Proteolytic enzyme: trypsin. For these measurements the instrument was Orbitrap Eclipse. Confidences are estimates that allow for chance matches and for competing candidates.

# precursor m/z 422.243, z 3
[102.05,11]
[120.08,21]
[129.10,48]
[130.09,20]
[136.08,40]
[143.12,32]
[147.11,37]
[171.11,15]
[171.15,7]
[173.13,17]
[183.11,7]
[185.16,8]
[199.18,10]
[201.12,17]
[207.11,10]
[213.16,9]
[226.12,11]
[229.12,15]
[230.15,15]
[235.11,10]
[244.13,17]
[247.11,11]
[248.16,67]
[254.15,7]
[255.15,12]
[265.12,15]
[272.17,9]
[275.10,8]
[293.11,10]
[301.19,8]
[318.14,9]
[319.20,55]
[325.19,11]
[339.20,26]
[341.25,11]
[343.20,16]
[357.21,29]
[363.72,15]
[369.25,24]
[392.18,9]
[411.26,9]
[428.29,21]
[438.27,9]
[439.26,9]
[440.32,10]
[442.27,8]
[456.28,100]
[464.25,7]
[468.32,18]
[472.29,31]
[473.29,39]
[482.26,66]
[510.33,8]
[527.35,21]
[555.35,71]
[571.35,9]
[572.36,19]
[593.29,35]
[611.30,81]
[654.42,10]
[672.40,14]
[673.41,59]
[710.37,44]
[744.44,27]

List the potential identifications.
DKLVVVEYATK 99%

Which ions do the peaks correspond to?
102.05  imm(E)
129.10  y1-H2O
130.09  y1-NH3
136.08  imm(Y)
147.11  y1
185.16  internal LV-CO
201.12  internal VE-CO
207.11  internal YA-CO
213.16  internal LV
226.12  b2-H2O
229.12  internal VE
230.15  y2-H2O
235.11  internal YA
244.13  b2
248.16  y2
265.12  internal EY-CO
275.10  internal EY-H2O
293.11  internal EY
301.19  y3-H2O
319.20  y3
339.20  b3-H2O
341.25  internal KLV
357.21  b3
392.18  internal VEY
428.29  a4
438.27  b4-H2O
439.26  b4-NH3
440.32  internal KLVV
456.28  b4
464.25  y4-H2O
482.26  y4
527.35  a5
555.35  b5
593.29  y5-H2O
611.30  y5
654.42  b6
710.37  y6

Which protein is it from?
Thioredoxin-like protein cdsp32 (KIW84_060030, A0A9D5A4L7, Pisum sativum), residues 88 to 98.

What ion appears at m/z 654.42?
The ion b6 accounts for m/z 654.42: the first 6 residues (DKLVVV), charge 1+.

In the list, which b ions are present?
b2, b3, b4, b5 and b6.

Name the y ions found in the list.
y1, y2, y3, y4, y5 and y6.